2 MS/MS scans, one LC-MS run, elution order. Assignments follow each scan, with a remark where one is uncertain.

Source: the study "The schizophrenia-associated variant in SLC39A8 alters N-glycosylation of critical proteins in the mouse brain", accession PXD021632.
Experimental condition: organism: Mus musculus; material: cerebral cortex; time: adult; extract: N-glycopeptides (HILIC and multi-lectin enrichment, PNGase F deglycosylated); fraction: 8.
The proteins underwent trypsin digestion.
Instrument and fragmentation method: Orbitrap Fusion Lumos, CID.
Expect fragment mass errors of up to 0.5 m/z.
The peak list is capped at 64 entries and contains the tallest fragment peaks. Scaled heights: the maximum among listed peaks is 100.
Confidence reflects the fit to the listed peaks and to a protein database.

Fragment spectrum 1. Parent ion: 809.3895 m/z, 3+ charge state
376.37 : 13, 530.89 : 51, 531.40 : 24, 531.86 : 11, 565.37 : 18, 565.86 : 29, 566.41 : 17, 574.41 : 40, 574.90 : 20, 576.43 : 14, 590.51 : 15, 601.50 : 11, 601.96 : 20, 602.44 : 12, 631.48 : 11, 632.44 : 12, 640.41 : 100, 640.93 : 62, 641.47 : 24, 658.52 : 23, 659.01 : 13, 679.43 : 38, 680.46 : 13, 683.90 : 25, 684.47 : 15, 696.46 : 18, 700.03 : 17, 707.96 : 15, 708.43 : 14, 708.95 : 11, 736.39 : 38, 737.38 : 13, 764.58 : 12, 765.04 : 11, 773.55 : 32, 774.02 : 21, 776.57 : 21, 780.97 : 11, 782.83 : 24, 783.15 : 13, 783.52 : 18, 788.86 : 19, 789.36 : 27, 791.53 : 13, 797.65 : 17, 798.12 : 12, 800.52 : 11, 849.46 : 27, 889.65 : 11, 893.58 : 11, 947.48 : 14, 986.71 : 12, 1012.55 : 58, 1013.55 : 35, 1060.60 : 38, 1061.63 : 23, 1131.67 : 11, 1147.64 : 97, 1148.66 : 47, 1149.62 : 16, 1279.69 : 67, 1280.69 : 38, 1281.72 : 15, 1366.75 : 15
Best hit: [TMT6plex]-NSM[Oxidation]TPGNLSPGIYLC[Carbamidomethyl]NATN[Deamidated]R - low; or [TMT6plex]-NSM[Oxidation]TPGNLSPGIYLC[Carbamidomethyl]N[Deamidated]ATNR - low
Observed mass: 2425.147 Da
Labelled peaks for the first candidate:
376.37 : 13 ?, 530.89 : 51 b8++, 531.40 : 24 ?, 531.86 : 11 ?, 565.37 : 18 ?, 565.86 : 29 ?, 566.41 : 17 ?, 574.41 : 40 b9++, 574.90 : 20 ?, 576.43 : 14 y5, 590.51 : 15 ?, 601.50 : 11 ?, 601.96 : 20 ?, 602.44 : 12 ?, 631.48 : 11 ?, 632.44 : 12 ?, 640.41 : 100 y11++, 640.93 : 62 ?, 641.47 : 24 ?, 658.52 : 23 ?, 659.01 : 13 ?, 679.43 : 38 b4, 680.46 : 13 b4 M+1, 683.90 : 25 y12++, 684.47 : 15 ?, 696.46 : 18 ?, 700.03 : 17 ?, 707.96 : 15 b12++, 708.43 : 14 ?, 708.95 : 11 ?, 736.39 : 38 y6, 737.38 : 13 y6 M+1, 764.58 : 12 ?, 765.04 : 11 ?, 773.55 : 32 ?, 774.02 : 21 ?, 776.57 : 21 b5, 780.97 : 11 ?, 782.83 : 24 ?, 783.15 : 13 ?, 783.52 : 18 ?, 788.86 : 19 ?, 789.36 : 27 ?, 791.53 : 13 ?, 797.65 : 17 y14++, 798.12 : 12 ?, 800.52 : 11 ?, 849.46 : 27 y7, 889.65 : 11 ?, 893.58 : 11 ?, 947.48 : 14 b7, 986.71 : 12 ?, 1012.55 : 58 y8, 1013.55 : 35 y8 M+1, 1060.60 : 38 b8, 1061.63 : 23 b8 M+1, 1131.67 : 11 ?, 1147.64 : 97 b9, 1148.66 : 47 b9 M+1, 1149.62 : 16 ?, 1279.69 : 67 y11, 1280.69 : 38 y11 M+1, 1281.72 : 15 ?, 1366.75 : 15 y12

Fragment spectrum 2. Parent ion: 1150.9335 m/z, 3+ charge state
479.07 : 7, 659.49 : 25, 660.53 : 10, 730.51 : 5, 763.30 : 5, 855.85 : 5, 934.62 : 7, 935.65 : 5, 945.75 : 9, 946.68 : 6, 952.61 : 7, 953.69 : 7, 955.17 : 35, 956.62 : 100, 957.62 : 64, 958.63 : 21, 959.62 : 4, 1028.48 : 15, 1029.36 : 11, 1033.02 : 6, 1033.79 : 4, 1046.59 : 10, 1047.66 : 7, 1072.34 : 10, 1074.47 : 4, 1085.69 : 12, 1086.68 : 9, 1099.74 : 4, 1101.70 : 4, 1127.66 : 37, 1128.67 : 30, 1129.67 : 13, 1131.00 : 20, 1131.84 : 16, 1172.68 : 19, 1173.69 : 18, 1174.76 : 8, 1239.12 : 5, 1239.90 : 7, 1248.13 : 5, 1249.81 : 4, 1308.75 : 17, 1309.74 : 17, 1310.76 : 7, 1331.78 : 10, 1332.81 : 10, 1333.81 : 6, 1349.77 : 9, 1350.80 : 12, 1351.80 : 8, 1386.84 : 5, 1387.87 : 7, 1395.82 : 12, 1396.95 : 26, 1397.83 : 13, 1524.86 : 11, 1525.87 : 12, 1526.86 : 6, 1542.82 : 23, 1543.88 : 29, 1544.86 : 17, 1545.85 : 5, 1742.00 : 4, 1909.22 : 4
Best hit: unassigned
Observed mass: 3449.779 Da